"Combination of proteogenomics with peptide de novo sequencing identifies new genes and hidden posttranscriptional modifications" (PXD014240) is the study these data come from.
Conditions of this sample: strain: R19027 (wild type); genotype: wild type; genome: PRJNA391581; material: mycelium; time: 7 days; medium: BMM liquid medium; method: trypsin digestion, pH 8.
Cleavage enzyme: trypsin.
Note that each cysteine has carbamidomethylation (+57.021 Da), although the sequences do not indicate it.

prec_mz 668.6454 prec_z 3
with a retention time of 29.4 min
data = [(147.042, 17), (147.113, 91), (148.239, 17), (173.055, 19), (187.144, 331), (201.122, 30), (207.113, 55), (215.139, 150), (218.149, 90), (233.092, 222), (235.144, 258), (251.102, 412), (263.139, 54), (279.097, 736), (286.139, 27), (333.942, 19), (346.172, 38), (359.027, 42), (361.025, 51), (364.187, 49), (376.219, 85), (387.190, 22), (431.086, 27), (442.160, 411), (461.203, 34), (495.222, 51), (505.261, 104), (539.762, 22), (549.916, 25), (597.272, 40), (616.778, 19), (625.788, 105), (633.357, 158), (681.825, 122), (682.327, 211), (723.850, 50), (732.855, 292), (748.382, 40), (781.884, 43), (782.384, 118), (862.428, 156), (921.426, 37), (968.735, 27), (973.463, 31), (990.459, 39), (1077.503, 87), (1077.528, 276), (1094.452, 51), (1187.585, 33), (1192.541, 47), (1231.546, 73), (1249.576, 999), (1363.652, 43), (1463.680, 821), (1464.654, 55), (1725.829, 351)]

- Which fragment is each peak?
  - y1, 147.113
- y2, 218.149
- y4, 376.219
- y5, 505.261
- y6, 633.357
- y7, 748.382
- y8, 862.428
- y11, 1192.541
- y12, 1249.576
- y13²⁺, 681.825
- y15²⁺, 781.884
- y16, 1725.829
- b2, 279.097
- b3, 442.160
- y2-NH3, 201.122
- y9-NH3, 973.463
- y12-H2O, 1231.546
- y12-NH3²⁺, 616.778
- a2, 251.102
- int. GD, 173.055
- int. TL-CO, 187.144
- int. TL, 215.139
- int. YV-CO, 235.144
- int. YV, 263.139
- int. LGD, 286.139
- int. YVT, 364.187
- int. TLGD, 387.190

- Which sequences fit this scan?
  YDYVTLGDSQNDKEGTAK (0.99)

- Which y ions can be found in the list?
  y1, y2, y4, y5, y6, y7, y8, y11, y12, y13, y15 and y16.